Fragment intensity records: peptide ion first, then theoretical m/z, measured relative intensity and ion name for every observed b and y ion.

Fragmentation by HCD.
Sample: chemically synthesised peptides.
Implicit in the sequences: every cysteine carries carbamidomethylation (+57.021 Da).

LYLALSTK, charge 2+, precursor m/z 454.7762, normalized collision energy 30
BEGIN PEAKS
1. 147.11, 0.13 = y1+
2. 248.16, 0.06 = y2+
3. 277.15, 0.29 = b2+
4. 316.70, 0.02 = y6++
5. 335.19, 0.19 = y3+
6. 448.28, 0.11 = y4+
7. 461.28, 0.02 = b4+
8. 519.31, 0.35 = y5+
9. 632.40, 1.00 = y6+
10. 795.46, 0.33 = y7+
END PEAKS

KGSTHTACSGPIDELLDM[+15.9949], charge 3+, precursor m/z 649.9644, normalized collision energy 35
BEGIN PEAKS
1. 137.08, 0.01 = b3++
2. 166.05, 1.00 = y1+
3. 186.12, 0.02 = b2+
4. 273.16, 0.01 = b3+
5. 281.08, 0.94 = y2+
6. 306.66, 0.01 = b6++
7. 374.20, 0.01 = b4+
8. 394.16, 0.13 = y3+
9. 422.19, 0.02 = b8++
10. 465.71, 0.01 = b9++
11. 494.22, 0.18 = b10++
12. 507.25, 0.01 = y4+
13. 511.26, 0.07 = b5+
14. 542.75, 0.16 = b11++
15. 599.29, 0.16 = b12++
16. 612.31, 0.04 = b6+
17. 656.80, 0.44 = b13++
18. 683.35, 0.06 = b7+
19. 721.32, 0.40 = b14++
20. 777.86, 0.08 = b15++
21. 834.41, 0.02 = b16++
22. 843.38, 0.05 = b8+
23. 930.41, 0.03 = b9+
24. 987.43, 0.10 = b10+
25. 1197.57, 0.03 = b12+
END PEAKS

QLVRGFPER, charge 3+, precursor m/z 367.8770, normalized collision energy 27
BEGIN PEAKS
1. 175.12, 0.54 = y1+
2. 201.11, 0.21 = y3++
3. 304.16, 0.12 = y2+
4. 381.21, 0.27 = y6++
5. 401.21, 1.00 = y3+
6. 430.74, 0.60 = y7++
7. 464.26, 0.04 = b8++
8. 487.28, 0.26 = y8++
9. 548.28, 0.03 = y4+
10. 605.30, 0.13 = y5+
END PEAKS

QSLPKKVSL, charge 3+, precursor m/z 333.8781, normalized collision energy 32
BEGIN PEAKS
1. 132.10, 0.50 = y1+
2. 216.10, 0.02 = b2+
3. 219.13, 0.37 = y2+
4. 318.20, 0.04 = y3+
5. 336.23, 1.00 = y6++
6. 392.77, 0.05 = y7++
7. 434.77, 0.03 = b8++
8. 446.30, 0.43 = y4+
9. 554.33, 0.05 = b5+
10. 574.39, 0.48 = y5+
11. 671.45, 0.35 = y6+
END PEAKS

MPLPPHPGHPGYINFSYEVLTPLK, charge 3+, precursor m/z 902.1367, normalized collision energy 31
BEGIN PEAKS
1. 147.11, 0.21 = y1+
2. 229.10, 0.35 = b2+
3. 260.20, 0.13 = y2+
4. 342.18, 0.98 = b3+
5. 357.25, 1.00 = y3+
6. 439.24, 0.06 = b4+
7. 458.30, 0.30 = y4+
8. 571.38, 0.12 = y5+
9. 641.31, 0.06 = b12++
10. 670.45, 0.08 = y6+
11. 673.35, 0.12 = b6+
12. 799.49, 0.12 = y7+
13. 828.41, 0.06 = b15++
14. 870.96, 0.08 = y15++
15. 939.49, 0.06 = y16++
16. 953.46, 0.08 = b17++
17. 962.56, 0.15 = y8+
18. 964.48, 0.20 = b9+
19. 1016.53, 0.18 = y18++
20. 1017.98, 0.16 = b18++
21. 1049.59, 0.25 = y9+
22. 1067.51, 0.07 = b19++
23. 1085.06, 0.11 = y19++
24. 1133.59, 0.16 = y20++
25. 1182.11, 0.47 = y21++
26. 1196.66, 0.11 = y10+
27. 1238.65, 0.06 = y22++
28. 1310.70, 0.20 = y11+
29. 1423.78, 0.13 = y12+
30. 1586.85, 0.05 = y13+
31. 1740.92, 0.07 = y15+
END PEAKS

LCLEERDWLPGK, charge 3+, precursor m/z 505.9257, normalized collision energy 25
BEGIN PEAKS
1. 147.11, 0.02 = y1+
2. 204.13, 0.02 = y2+
3. 274.12, 0.19 = b2+
4. 301.19, 0.23 = y3+
5. 387.21, 0.02 = b3+
6. 401.20, 0.01 = b6++
7. 414.27, 0.02 = y4+
8. 436.24, 0.01 = y7++
9. 458.71, 0.01 = b7++
10. 500.76, 0.08 = y8++
11. 516.25, 0.01 = b4+
12. 551.75, 0.02 = b8++
13. 565.29, 0.15 = y9++
14. 600.35, 0.02 = y5+
15. 608.29, 0.01 = b9++
16. 621.83, 1.00 = y10++
17. 685.33, 0.01 = b11++
18. 701.84, 0.69 = y11++
19. 715.38, 0.01 = y6+
20. 801.39, 0.01 = b6+
21. 871.48, 0.01 = y7+
22. 916.42, 0.01 = b7+
23. 1000.52, 0.01 = y8+
24. 1102.50, 0.07 = b8+
25. 1129.56, 0.01 = y9+
26. 1215.58, 0.01 = b9+
END PEAKS

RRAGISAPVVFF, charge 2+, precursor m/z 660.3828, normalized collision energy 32
BEGIN PEAKS
1. 166.09, 0.46 = y1+
2. 313.15, 0.36 = y2+
3. 313.21, 0.02 = b2+
4. 356.71, 0.08 = b7++
5. 405.24, 0.17 = b8++
6. 412.22, 0.02 = y3+
7. 454.77, 0.83 = b9++
8. 504.31, 1.00 = b10++
9. 577.84, 0.52 = b11++
10. 608.34, 0.05 = y5+
11. 712.42, 0.10 = b7+
12. 809.47, 0.02 = b8+
13. 908.54, 0.11 = b9+
14. 1007.61, 0.14 = b10+
END PEAKS

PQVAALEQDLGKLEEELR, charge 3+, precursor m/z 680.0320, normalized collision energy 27
BEGIN PEAKS
1. 175.12, 0.04 = y1+
2. 226.12, 0.57 = b2+
3. 288.20, 0.09 = y2+
4. 325.19, 0.23 = b3+
5. 396.22, 0.12 = b4+
6. 467.26, 0.04 = b5+
7. 487.27, 0.03 = y8++
8. 543.81, 0.09 = y9++
9. 580.35, 0.05 = b6+
10. 665.35, 0.05 = y11++
11. 675.33, 0.07 = y5+
12. 682.38, 0.04 = b13++
13. 709.39, 0.05 = b7+
14. 729.88, 0.09 = y12++
15. 786.42, 0.10 = y13++
16. 788.41, 0.09 = y6+
17. 821.94, 0.25 = y14++
18. 857.45, 0.75 = y15++
19. 906.99, 1.00 = y16++
20. 952.47, 0.08 = b9+
21. 971.02, 0.18 = y17++
22. 973.53, 0.08 = y8+
END PEAKS

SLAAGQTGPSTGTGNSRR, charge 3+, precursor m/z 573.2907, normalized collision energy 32
BEGIN PEAKS
1. 175.12, 0.04 = y1+
2. 201.12, 0.28 = b2+
3. 272.16, 0.20 = b3+
4. 343.20, 0.04 = b4+
5. 516.76, 0.07 = y10++
6. 545.27, 0.23 = y11++
7. 595.80, 0.35 = y12++
8. 659.83, 0.11 = y13++
9. 688.34, 0.68 = y14++
10. 723.86, 0.60 = y15++
11. 759.37, 1.00 = y16++
END PEAKS